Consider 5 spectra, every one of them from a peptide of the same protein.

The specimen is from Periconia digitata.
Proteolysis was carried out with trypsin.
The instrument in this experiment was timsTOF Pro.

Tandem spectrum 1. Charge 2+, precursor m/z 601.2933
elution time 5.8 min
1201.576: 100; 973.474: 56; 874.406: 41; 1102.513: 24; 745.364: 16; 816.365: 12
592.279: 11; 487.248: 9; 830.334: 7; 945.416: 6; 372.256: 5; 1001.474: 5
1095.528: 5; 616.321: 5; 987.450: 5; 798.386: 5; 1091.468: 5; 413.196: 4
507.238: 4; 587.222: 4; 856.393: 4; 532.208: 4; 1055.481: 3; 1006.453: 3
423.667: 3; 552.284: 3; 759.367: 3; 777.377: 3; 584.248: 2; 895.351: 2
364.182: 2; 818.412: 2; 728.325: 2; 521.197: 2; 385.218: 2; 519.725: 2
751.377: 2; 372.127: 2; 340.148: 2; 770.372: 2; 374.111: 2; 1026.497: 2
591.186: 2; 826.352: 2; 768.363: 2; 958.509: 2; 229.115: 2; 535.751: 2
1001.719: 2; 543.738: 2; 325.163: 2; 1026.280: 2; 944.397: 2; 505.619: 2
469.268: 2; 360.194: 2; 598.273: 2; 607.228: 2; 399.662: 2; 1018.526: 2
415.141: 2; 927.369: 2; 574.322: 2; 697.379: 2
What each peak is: 229.12 b(2); 364.18 y(6)-H2O^2; 372.26 y(3); 469.27 y(4)-H2O; 519.73 b(9)-NH3^2; 616.32 y(5); 745.36 y(6); 830.33 b(7); 856.39 y(7)-H2O; 874.41 y(7); 973.47 y(8); 1055.48 b(9); 1102.51 y(9); 1201.58 prec
Possible sequences:
- VEVEEEDPKK: firm, 99%

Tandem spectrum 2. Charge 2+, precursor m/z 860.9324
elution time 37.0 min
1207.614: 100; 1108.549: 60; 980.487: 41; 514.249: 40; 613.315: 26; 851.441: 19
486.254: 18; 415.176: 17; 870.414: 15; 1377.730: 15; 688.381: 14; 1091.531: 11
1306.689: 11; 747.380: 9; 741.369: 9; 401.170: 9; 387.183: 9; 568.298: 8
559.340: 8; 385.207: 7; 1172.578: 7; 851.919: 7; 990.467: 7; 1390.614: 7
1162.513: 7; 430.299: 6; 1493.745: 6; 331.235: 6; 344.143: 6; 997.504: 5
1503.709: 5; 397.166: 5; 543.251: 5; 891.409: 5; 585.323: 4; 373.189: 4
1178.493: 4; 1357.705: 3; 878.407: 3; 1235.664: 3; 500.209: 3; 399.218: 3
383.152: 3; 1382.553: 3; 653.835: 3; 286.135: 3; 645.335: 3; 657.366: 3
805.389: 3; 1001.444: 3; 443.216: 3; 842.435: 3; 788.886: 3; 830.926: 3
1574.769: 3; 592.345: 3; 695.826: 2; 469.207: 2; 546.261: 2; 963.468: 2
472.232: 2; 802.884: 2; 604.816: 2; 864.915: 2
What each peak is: 286.14 internal DAV; 331.24 y(3); 344.14 b(3); 385.21 internal DAVV; 387.18 a(4); 397.17 b(4)-H2O; 415.18 b(4); 430.30 y(4); 486.25 a(5); 514.25 b(5); 546.26 y(9)-NH3^2; 559.34 y(5); 585.32 a(6); 613.32 b(6); 645.34 y(11)-NH3^2; 653.84 y(11)^2; 688.38 y(6); 741.37 b(7); 851.44 y(7); 851.92 prec-H2O^2; 870.41 b(8); 963.47 y(8)-NH3; 980.49 y(8); 1091.53 y(9)-NH3; 1108.55 y(9); 1162.51 b(10); 1207.61 y(10); 1306.69 y(11); 1377.73 y(12); 1390.61 b(12); 1503.71 b(13); 1574.77 b(14)
Possible sequences:
- LDDAVVQEYEEVLAK: firm, 99%

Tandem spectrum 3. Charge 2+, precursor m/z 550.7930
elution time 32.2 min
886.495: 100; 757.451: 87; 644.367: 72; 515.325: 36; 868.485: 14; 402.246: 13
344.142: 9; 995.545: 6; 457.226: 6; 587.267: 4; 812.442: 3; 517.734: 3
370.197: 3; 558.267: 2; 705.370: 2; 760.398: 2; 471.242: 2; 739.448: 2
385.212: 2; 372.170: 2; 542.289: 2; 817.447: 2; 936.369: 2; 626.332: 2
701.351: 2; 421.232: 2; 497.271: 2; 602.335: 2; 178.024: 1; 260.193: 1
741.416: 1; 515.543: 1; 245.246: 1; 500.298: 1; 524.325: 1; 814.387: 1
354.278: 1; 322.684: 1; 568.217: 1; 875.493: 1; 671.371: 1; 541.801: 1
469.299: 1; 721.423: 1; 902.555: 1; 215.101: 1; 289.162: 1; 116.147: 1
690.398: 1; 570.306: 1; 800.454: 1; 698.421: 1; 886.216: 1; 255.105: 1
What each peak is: 215.10 b(2); 289.16 y(2); 322.68 y(5)^2; 344.14 b(3); 385.21 y(3)-NH3; 402.25 y(3); 457.23 b(4); 469.30 internal LELL; 471.24 internal VELE; 515.33 y(4); 542.29 prec-NH3^2; 644.37 y(5); 739.45 y(6)-H2O; 757.45 y(6); 812.44 b(7); 868.49 y(7)-H2O; 886.50 y(7)
Possible sequences:
- DVELELLNR: firm, 99%

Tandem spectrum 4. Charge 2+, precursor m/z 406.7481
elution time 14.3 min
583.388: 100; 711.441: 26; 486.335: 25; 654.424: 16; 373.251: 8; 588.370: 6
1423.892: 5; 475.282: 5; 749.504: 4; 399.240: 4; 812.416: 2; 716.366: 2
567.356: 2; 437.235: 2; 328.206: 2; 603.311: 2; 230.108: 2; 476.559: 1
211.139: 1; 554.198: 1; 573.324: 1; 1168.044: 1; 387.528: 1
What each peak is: 230.11 b(3); 373.25 y(3); 486.34 y(4); 583.39 y(5); 654.42 y(6); 711.44 y(7)
Possible sequences:
- TGAPLVVR: firm, 99%

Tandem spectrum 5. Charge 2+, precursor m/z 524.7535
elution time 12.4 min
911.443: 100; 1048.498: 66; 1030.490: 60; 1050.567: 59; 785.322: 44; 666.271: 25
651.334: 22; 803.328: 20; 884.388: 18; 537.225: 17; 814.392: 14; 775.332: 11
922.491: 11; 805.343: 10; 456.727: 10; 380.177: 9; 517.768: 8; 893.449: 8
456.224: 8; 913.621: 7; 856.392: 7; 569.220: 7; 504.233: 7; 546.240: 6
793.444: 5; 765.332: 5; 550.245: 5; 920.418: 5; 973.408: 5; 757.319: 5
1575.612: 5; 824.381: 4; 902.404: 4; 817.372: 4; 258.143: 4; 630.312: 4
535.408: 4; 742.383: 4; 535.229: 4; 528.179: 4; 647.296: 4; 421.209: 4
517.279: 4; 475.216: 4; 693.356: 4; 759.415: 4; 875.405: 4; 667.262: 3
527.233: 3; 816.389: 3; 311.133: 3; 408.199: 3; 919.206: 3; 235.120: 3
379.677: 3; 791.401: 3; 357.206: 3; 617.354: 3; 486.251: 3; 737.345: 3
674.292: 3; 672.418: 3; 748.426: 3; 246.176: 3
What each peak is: 235.12 b(2); 380.18 b(3)-H2O; 456.22 y(7)^2; 486.25 y(4)-H2O; 527.23 b(4)-H2O; 569.22 internal YFEE; 651.33 y(5); 666.27 internal PYFEE; 674.29 b(5); 775.33 a(6); 785.32 b(6)-H2O; 803.33 b(6); 814.39 y(6); 884.39 b(7)-H2O; 893.45 y(7)-H2O; 902.40 b(7); 911.44 y(7); 1048.50 prec
Possible sequences:
- HPYFEEVK: firm, 99%

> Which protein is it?
glycine--tRNA ligase (PDIGIT_LOCUS6980, A0A9W4UGK9).

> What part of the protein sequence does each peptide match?
VEVEEEDPKK (185-194), LDDAVVQEYEEVLAK (207-221), HPYFEEVK (339-346), DVELELLNR (347-355), TGAPLVVR (454-461).

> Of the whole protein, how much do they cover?
The sequence coverage is 50 of 711 residues, equal to 7%.